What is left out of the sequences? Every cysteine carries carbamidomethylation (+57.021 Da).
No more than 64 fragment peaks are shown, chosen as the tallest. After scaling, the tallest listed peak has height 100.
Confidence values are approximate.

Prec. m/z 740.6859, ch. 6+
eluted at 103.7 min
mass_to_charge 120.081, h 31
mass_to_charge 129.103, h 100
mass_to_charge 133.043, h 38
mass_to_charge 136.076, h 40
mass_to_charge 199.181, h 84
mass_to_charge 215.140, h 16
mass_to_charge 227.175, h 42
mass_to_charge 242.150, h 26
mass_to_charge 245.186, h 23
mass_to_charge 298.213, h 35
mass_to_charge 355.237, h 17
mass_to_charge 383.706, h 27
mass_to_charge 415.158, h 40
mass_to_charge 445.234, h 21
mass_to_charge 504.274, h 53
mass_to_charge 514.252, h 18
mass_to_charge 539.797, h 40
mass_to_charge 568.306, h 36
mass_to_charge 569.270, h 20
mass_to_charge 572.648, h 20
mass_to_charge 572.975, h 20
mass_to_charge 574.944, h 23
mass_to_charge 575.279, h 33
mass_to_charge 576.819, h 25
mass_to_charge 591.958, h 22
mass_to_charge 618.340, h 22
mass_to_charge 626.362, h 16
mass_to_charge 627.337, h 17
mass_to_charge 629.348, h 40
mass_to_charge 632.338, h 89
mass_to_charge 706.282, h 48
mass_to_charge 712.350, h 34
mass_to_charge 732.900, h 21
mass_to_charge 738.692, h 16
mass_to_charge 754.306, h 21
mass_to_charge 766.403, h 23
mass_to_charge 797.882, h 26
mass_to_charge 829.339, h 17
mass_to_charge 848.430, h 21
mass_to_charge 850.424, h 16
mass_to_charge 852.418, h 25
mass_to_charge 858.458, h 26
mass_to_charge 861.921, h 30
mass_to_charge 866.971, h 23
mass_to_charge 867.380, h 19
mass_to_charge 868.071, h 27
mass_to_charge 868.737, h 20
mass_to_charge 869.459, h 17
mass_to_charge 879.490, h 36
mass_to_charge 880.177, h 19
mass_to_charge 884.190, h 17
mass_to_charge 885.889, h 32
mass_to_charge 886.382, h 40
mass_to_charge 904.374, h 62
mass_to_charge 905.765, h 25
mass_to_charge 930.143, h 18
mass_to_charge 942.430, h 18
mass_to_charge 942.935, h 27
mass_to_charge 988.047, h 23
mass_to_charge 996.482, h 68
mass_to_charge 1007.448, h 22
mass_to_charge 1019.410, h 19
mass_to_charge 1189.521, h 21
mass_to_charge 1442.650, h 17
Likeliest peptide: MREIVHIQAGQCGNQIGAKFWEVISDEHGIDPTGSYHGDS, probability 0.90
Molecular formula: C191H288N56O63S2
Calculated monoisotopic mass: 4438.0495 Da
Matched intensity: 36%
Cleavages seen: 12 of 39
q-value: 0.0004
Annotated peaks:
y4: 415.158
y24^3: 868.737
b5: 629.348
b6 +H: 766.403
b6^2: 383.706
b7 +I: 879.490
b8^2 +Q: 504.274
b9^2 +A: 539.797
b10^2 +G: 568.306
b11^2 +Q: 632.338
b12^2 +C: 712.350
b14^2 +GN: 797.882
b15^2 +Q: 861.921
b15^3: 574.944
int IGA: 242.150
immonium F: 120.081
immonium C(cam): 133.043
immonium Y: 136.076
b15^3 13C: 575.279

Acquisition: The proteins were cleaved with Asp-N. Instrument: Orbitrap Exploris 480 (fragmentation by HCD).